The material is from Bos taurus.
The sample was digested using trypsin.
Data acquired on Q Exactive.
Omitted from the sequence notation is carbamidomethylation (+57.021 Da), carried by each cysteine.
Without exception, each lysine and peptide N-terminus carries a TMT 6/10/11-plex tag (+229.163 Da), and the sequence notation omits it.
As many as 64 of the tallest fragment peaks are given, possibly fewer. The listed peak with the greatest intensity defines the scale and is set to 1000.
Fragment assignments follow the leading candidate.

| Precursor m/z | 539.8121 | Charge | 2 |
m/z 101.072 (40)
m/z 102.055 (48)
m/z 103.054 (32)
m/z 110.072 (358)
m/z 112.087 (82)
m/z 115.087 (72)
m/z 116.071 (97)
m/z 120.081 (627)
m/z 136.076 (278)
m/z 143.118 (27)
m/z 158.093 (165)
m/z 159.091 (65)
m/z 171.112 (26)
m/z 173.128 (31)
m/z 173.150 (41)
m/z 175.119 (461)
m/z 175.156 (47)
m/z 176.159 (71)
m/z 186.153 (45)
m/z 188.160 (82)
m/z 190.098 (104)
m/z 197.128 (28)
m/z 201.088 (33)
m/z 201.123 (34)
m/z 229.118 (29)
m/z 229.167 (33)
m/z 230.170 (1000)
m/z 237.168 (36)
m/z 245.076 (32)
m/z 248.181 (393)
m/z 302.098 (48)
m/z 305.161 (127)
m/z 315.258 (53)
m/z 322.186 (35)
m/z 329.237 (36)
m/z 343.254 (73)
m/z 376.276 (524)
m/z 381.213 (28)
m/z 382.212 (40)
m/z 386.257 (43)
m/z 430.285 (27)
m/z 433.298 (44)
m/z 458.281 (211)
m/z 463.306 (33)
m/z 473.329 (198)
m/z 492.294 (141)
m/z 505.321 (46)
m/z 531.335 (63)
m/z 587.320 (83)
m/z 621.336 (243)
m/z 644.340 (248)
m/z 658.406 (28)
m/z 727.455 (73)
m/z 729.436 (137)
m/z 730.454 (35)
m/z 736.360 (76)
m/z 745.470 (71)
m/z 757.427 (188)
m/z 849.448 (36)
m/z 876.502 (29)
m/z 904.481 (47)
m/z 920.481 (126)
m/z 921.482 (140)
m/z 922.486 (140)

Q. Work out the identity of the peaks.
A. y1 175.119 | y2 322.186 | y4 492.294 | y5 621.336 | y6 736.360 | b1 343.254 | b2 458.281 | b3 587.320 | b4 644.340 | b5 757.427 | b6 904.481 | y1-NH3 158.093 | y2-NH3 305.161 | a1 315.258 | a2 430.285 | a5 729.436 | a6 876.502 | DEG internal 302.098 | Imm-E 102.055 | Imm-R-NH3 112.087 | Imm-F 120.081 | whole tag 230.170

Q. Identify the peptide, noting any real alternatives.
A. LDEGLFR [highly likely]

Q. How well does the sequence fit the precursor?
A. Using the theoretical m/z of 539.8084, one obtains an error of +6.9 ppm.

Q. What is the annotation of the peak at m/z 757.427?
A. The ion b5 accounts for m/z 757.427: the first 5 residues (LDEGL), charge 1+.

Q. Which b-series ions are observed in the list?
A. b1, b2, b3, b4, b5 and b6.

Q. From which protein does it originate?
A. Insulin-like growth factor-binding protein complex acid labile subunit (IGFALS, A0AAA9TBM6), residues 250 to 256.